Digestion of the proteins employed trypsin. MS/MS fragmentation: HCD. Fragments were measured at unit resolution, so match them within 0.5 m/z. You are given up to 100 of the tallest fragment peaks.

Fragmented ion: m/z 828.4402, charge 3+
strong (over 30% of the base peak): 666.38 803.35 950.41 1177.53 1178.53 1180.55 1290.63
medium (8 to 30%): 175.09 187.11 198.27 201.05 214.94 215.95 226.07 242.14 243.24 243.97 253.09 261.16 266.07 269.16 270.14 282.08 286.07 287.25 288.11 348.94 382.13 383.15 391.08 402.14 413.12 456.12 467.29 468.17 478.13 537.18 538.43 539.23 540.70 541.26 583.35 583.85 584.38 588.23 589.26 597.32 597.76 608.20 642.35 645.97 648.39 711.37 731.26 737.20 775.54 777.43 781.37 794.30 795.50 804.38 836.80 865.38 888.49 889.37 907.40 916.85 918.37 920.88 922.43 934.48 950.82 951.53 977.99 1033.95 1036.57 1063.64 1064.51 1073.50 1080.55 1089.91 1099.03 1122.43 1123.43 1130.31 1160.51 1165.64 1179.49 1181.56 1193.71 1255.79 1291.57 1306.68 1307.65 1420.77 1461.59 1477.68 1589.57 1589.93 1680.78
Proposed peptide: TK(+57.02)LEDHLEGIINIFHQYSIR [toss-up, 45%]; or (+57.02)-TKLEDHLEGIINIFHQYSIR [long shot, 25%]; or other [long shot, 30%]
Localization is not certain.
Observed mass: 2482.299 Da
Peak labels (first sequence): 175.09 is y1, 270.14 is b2-17 or y2-18, 287.25 is b2, 288.11 is y2, 402.14 is y6^2, 540.70 is b9^2, 597.32 is b10^2, 645.97 is y10^2, 666.38 is y5, 711.37 is b12^2, 781.37 is b6, 795.50 is y13^2, 803.35 is y6, 804.38 is y6 iso1, 950.41 is y7, 977.99 is y16^2, 1063.64 is y8, 1080.55 is b9, 1099.03 is y18^2 or b18^2, 1160.51 is y9-17, 1177.53 is y9, 1178.53 is y9 iso1, 1290.63 is y10, 1291.57 is y10 iso1, 1306.68 is b11, 1307.65 is b11 iso1, 1420.77 is b12, 1589.93 is y13, 1680.78 is b14